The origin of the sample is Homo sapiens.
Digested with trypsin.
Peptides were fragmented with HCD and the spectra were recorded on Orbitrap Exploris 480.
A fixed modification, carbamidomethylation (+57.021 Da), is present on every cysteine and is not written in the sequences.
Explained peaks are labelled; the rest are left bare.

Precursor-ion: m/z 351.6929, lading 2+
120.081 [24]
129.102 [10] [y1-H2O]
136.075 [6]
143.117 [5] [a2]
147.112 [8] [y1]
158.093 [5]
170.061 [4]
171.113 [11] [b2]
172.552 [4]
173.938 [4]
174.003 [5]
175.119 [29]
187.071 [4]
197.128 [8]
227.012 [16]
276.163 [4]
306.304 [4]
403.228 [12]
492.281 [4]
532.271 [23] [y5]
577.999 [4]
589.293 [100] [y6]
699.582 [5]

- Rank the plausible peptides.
  LGGQAEK
Match probability: 85%

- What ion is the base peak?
  The ion y6 gives the peak at m/z 589.293; it corresponds to the last 6 residues (GGQAEK), charge 1+.

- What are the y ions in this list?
  y1, y5 and y6.

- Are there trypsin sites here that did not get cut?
  None were missed.

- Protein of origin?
  Liprin-alpha-1 (PPFIA1, Q13136), residues 848 to 854.